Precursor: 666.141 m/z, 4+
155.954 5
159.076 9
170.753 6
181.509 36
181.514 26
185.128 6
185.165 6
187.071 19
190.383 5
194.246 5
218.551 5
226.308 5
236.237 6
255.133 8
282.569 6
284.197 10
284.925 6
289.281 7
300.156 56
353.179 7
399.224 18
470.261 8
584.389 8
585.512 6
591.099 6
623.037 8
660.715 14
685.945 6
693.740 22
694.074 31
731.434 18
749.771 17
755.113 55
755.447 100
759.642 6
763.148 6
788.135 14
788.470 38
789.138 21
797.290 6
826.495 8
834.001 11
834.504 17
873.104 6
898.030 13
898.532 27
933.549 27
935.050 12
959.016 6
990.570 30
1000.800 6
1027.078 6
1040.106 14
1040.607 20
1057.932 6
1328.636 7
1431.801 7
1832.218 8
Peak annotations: 159.076 = a2 | 187.071 = b2 | 284.197 = int ALV | 300.156 = b3 | 399.224 = b4 | 470.261 = b5 | 584.389 = y10++ | 660.715 = y18+++ | 693.740 = y19+++ | 694.074 = y19+++ isotope | 731.434 = y20+++ | 755.113 = y21+++ | 755.447 = y21+++ isotope | 788.135 = y22+++ | 788.470 = y22+++ isotope | 834.001 = y15++ | 834.504 = y15++ isotope | 898.030 = y16++ | 898.532 = y16++ isotope | 933.549 = y17++ | 990.570 = y18++ | 1040.106 = y19++ | 1040.607 = y19++ isotope
ID: DALVALVNAQAAELDRLKGQLLALR
Probability correct: 0.90
Modified residues: none
Chemical formula: C117H205N35O35
Monoisotopic mass: 2660.5337 Da
Matched intensity: 66%
Neutral mass: 2660.535 Da

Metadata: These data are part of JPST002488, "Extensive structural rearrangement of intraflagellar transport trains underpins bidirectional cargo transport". The sample derives from Chlamydomonas reinhardtii. The digest was prepared with trypsin. Instrument of acquisition: Orbitrap Eclipse.